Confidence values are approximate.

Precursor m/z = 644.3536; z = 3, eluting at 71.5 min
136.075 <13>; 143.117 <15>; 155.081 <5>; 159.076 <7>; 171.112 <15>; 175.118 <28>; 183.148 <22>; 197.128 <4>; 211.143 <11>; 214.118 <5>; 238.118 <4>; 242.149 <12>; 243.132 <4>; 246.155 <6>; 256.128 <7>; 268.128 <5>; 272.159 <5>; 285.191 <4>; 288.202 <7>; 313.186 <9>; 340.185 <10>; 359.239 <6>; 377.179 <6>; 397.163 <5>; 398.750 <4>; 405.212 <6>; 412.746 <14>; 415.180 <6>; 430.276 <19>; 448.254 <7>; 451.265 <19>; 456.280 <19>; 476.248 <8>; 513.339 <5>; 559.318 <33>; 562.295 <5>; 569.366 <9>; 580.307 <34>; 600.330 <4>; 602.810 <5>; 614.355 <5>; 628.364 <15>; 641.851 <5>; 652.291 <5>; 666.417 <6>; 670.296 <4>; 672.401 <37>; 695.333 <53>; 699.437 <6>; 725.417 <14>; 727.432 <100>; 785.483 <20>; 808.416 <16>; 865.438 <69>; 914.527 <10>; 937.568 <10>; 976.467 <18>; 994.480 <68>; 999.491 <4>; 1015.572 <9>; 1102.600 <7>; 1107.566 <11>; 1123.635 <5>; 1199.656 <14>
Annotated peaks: 175.118: y1 +R, 288.202: y2 +L, 451.265: y3 +Y, 580.307: y4 +E, 695.333: y5 +D, 808.416: y6 +L, 865.438: y7 +G, 994.480: y8 +E, 1107.566: y9 +I, 602.810: y10++ +P, 159.076: b2 +SA, 272.159: b3 +I, 513.339: b5 +KI, 628.364: b6 +D, 727.432: b7 +V, 412.746: b8++ +P, 937.568: b9 +I, 1123.635: b11 +EG, 562.295: y4-H2O, 976.467: y8-H2O, 699.437: a7, 143.117: internal GL-CO, 171.112: internal GL, 183.148: internal PI-CO, 197.128: internal VP, 211.143: internal PI, 243.132: internal IE, 340.185: internal PIE, 415.180: internal EGLD, 456.280: internal KIDV, 136.075: immonium Y
ID: SAIKIDVPIEGLDEYLR
Probability correct: 99%
Modifications: none; Formula: C87H143N21O28; Theoretical neutral mass: 1930.0411 Da; Share of listed intensity explained: 67%; Precursor neutral mass: 1930.039 Da; Order taken from the database: S1-A2, K4-I5

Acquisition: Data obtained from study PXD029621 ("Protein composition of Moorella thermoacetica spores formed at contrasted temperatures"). The material is from Moorella thermoacetica ATCC 39073. Recorded for this sample: strain: ATCC 39073; material: spores; treatment: sporulation at 55 °C; medium: meat liver agar; extract: total spore protein extract. Protease: trypsin. The instrument in this experiment was Exactive Plus; ions were fragmented by HCD.